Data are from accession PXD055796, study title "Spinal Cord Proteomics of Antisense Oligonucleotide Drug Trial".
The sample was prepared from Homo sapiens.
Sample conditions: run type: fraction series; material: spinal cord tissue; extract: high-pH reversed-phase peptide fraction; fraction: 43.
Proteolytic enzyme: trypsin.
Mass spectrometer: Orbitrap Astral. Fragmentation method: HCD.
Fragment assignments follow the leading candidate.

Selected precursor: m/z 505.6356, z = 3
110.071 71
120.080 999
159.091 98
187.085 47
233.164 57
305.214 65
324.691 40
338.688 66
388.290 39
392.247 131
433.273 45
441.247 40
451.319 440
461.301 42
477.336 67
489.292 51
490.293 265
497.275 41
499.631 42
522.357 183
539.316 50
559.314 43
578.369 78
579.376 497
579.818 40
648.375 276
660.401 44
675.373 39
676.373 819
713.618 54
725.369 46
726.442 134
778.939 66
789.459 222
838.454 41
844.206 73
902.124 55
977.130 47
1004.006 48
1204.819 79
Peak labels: Imm-F 120.080, Imm-W 159.091, tag ion 305.214, b2 433.273, y1 451.319, b3 490.293, parent-H2O 3+ 499.631, y2 522.357, y3 579.376, a4 648.375, b4 676.373, y4 726.442, b5 789.459
Peptide matches:
1) [TMTpro]-GAGWLFGAK[TMTpro], probability 0.99
Molecular formula: C60[13C]14H113N13[15N]4O16
Intensity explained: 73%
Cleavages seen: 7 of 8
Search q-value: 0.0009
Protein's organism: Homo sapiens
Residues whose order the peaks leave open: G1-A2